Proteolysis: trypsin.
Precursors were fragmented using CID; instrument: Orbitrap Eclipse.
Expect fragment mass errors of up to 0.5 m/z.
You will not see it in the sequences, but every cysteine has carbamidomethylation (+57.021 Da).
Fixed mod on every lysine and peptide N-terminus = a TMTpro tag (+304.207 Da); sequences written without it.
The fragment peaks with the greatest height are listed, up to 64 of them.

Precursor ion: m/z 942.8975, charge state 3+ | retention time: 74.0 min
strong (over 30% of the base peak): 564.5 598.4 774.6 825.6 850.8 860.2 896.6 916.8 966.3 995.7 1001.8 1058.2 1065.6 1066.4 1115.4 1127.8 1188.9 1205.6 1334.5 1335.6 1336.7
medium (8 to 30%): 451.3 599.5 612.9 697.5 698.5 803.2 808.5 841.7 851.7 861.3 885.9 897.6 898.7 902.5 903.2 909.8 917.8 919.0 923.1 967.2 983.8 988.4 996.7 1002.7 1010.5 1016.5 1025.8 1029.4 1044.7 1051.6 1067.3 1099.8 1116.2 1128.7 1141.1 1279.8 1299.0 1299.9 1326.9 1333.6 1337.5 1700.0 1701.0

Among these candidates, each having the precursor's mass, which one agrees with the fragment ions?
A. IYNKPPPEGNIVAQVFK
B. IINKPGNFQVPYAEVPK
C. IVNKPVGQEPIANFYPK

Answer: A

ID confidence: near certain
Peaks accounted for: 451.3 (y1) | 564.5 (b4^2+) | 598.4 (y2) | 599.5 (y2 isotope) | 612.9 (b5^2+) | 697.5 (y3) | 698.5 (y3 isotope) | 774.6 (b8^2+) | 803.2 (b9^2+) | 808.5 (y4-17) | 825.6 (y4) | 841.7 (y13-18^2+) | 850.8 (y13^2+) | 860.2 (b10^2+) | 896.6 (y5) | 897.6 (y5 isotope) | 916.8 (b11^2+) | 966.3 (b12^2+) | 995.7 (y6) | 996.7 (y6 isotope) | 1001.8 (b13^2+) | 1065.6 (b14^2+) | 1099.8 (a4) | 1115.4 (b15^2+) | 1127.8 (b4) | 1128.7 (b4 isotope) | 1188.9 (b16^2+) | 1205.6 (y16^2+) | 1279.8 (y9) | 1700.0 (y13)